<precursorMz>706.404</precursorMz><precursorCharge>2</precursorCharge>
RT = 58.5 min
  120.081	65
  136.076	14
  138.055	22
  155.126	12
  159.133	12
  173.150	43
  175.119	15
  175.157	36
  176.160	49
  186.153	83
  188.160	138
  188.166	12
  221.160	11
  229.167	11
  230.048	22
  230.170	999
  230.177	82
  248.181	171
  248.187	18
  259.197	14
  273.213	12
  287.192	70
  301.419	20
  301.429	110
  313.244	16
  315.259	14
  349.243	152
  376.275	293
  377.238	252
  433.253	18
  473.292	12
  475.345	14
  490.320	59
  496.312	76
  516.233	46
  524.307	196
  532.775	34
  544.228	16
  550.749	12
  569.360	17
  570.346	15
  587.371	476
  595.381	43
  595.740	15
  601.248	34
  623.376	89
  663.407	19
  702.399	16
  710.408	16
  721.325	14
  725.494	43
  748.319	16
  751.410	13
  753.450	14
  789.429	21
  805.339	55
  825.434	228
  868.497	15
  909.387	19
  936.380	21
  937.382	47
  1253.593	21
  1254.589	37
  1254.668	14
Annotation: y1 +K(+229.16) (376.275) | y2 +N (490.320) | y3 +P (587.371) | y4 +D (702.399) | y5 +S (789.429) | b1 +(+229.16)-F (377.238) | b2 +F (524.307) | b3 +V (623.376) | b4 +S (710.408) | b5 +D (825.434) | y2-17 (473.292) | y3-18 (569.360) | y3-17 (570.346) | a1 (349.243) | a2 (496.312) | a3 (595.381) | imm F (120.081) | tag ion (230.170)
Proposed sequence: (+229.16)-FFVSDPNK(+229.16), probability 0.99
Modified residues: a TMT 6/10/11-plex tag on the N-terminus and a TMT 6/10/11-plex tag on K8
Matched intensity: 66%
Bonds covered: 7 of 7
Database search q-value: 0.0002
Protein match: Tyrosine-protein phosphatase non-receptor type 4 (Ptpn4, Q9WU22)
Position in protein: 109-116
Neutral mass: 1410.793 Da
Residues the ladder does not order: none

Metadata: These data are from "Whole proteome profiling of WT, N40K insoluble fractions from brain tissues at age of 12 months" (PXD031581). Biological source: Mus musculus. Conditions of this sample: run type: fraction series; material: hippocampus; time: 12 months of age; extract: RIPA-insoluble fraction (8 M urea, 2% SDS); tmt mix: wild type and N40K transgenic; fraction: 30. Proteins were subjected to digestion with trypsin. Peptides were fragmented with HCD and the spectra were recorded on Q Exactive HF.